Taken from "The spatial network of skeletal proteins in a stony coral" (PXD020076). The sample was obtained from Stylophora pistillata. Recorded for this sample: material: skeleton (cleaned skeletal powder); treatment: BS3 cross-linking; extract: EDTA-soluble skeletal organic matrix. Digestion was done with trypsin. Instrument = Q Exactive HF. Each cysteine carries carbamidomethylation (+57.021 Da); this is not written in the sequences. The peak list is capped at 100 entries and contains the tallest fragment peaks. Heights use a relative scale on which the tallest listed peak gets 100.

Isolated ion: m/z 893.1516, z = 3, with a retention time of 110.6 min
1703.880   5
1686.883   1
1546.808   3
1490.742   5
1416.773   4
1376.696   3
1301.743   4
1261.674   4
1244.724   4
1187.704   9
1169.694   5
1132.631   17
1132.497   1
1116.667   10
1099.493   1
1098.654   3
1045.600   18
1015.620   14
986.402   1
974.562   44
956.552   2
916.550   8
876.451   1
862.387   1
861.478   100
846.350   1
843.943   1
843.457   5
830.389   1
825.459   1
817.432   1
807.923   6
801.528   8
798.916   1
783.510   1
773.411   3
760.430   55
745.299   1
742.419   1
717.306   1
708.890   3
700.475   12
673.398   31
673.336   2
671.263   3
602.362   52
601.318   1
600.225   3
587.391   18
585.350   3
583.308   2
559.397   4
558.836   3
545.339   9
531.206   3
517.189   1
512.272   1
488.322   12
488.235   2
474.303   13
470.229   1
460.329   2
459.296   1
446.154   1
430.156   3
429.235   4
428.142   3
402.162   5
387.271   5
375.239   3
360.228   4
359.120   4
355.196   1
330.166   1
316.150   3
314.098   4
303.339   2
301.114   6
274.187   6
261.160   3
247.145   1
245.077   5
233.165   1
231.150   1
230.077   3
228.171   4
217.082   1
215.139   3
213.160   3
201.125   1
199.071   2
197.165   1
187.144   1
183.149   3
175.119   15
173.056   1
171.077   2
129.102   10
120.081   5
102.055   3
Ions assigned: 175.119 is y1 +R, 274.187 is y2 +V, 387.271 is y3 +L, 474.303 is y4 +S, 545.339 is y5 +A, 602.362 is y6 +G, 673.398 is y7 +A, 760.430 is y8 +S, 861.478 is y9 +T, 974.562 is y10 +I, 1045.600 is y11 +A, 1132.631 is y12 +S, 1261.674 is y13 +E, 1376.696 is y14 +N[Deamidated], 1490.742 is y16 +GG, 817.432 is y25^3, 228.171 is b2 +KV, 375.239 is b3 +F, 488.322 is b4 +I, 587.391 is b5 +V, 700.475 is b6 +L, 801.528 is b7 +T, 916.550 is b8 +D, 1015.620 is b9 +V, 1116.667 is b10 +T, 558.836 is b10^2, 1187.704 is b11 +A, 1244.724 is b12 +G, 1301.743 is b13 +G, 1416.773 is b14 +N[Deamidated], 708.890 is b14^2, 773.411 is b15^2 +E, 1703.880 is b17 +SA, 742.419 is y8-18, 956.552 is y10-18, 783.510 is b7-18, 1098.654 is b10-18, 1169.694 is b11-18, 585.350 is b11-18^2, 807.923 is b16-18^2, 460.329 is a4, 559.397 is a5, 173.056 is internal GN[Deamidated], 187.144 is internal LT-28, 199.071 is internal TD-18, 201.125 is internal VT, 213.160 is internal IV, 215.139 is internal LT, 217.082 is internal TD, 230.077 is internal GGN[Deamidated], 233.165 is internal FI-28, 245.077 is internal N[Deamidated]E, 247.145 is internal VF, 261.160 is internal FI, 301.114 is internal AGGN[Deamidated], 316.150 is internal TDV, 330.166 is internal LTD, 359.120 is internal GGN[Deamidated]E, 360.228 is internal VFI, 429.235 is internal VLTD, 459.296 is internal VFIV, 102.055 is imm E, 120.081 is imm F
ID: KVFIVLTDVTAGGN[Deamidated]ESAITSAGASLVR
Match probability: 0.99
Modified residues: deamidation on N14; Backbone bonds with an ion: 25 of 26; Protein: Hemicentin-1 (HMCN1, A0A2B4SKM3); Order not fixed by the main ion series: K1-V2